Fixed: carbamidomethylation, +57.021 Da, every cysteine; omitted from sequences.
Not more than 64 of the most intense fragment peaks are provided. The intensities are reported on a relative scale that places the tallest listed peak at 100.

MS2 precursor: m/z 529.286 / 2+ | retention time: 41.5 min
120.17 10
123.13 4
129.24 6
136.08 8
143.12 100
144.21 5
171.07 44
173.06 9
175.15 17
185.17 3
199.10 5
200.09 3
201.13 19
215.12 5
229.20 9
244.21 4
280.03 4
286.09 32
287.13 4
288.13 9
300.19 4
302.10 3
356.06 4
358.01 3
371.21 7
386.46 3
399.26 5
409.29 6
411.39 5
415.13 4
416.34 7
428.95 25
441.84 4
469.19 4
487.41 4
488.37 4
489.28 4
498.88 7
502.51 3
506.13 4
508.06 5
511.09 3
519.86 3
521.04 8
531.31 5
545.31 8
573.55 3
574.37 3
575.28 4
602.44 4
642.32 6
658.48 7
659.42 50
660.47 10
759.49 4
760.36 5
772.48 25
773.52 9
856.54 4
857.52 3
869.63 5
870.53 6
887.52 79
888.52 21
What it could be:
1) AVDLENQLR - 99%
PTMs: none
Elemental formula: C44H76N14O16
Share of listed intensity explained: 59%
Measured neutral mass: 1056.557 Da
Ion assignments:
a2 143.12
y7 887.52
y5 659.42
b2 171.07
b3 286.09
y6 772.48
y7 13C 888.52
y1 175.15
y5 13C 660.47
y2 288.13
y6 13C 773.52
y3 416.34
y7-NH3 870.53

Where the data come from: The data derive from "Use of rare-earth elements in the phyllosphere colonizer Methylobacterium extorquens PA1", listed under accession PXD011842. The biological source of the sample is Methylorubrum extorquens PA1. Recorded for this sample: strain: PA1; material: bacterial cells. Enzyme: trypsin. Instrument = Orbitrap Fusion; fragmentation = HCD. Low-resolution MS/MS; allow 0.5 m/z on fragment masses.